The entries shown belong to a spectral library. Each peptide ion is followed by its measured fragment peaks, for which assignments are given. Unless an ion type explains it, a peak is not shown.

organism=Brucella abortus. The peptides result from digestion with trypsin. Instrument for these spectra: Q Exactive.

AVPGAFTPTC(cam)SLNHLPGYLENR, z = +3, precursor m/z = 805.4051
120.081	5	imm(F)
127.087	4	PG-CO internal
143.118	10	a2
155.082	17	PG internal
171.113	3	b2
175.119	2	y1
226.119	24	PGA internal
289.162	8	y2
373.187	7	PGAF internal
418.203	1	y3
424.716	2	y7 2+
474.236	7	PGAFT internal
531.288	3	y4
673.298	3	PTC(cam)SLN internal
748.701	4	y20 3+
751.374	4	y6
831.399	3	y7-NH3
837.406	2	y14 2+
848.428	100	y7
876.927	3	y15-H2O 2+
877.425	6	y15-NH3 2+
885.936	32	y15 2+
927.951	2	y16-NH3 2+
936.462	12	y16 2+
961.515	13	y8
1001.480	1	y17-NH3 2+
1009.993	6	y17 2+
1045.498	4	y18 2+
1074.020	7	y19 2+
1098.574	7	y9
1122.560	5	y20 2+
1212.614	6	y10
1299.615	3	b13-NH3
1412.721	2	y12
1770.846	4	y15
1771.841	4	y15 M+1
Certainty: almost certain, 99%

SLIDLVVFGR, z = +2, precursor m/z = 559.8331
120.081	8	imm(F)
173.129	100	a2
201.123	60	b2
379.210	9	y3
478.275	50	y4
577.349	63	y5
690.430	51	y6
805.459	93	y7
918.543	67	y8
Certainty: almost certain, 99%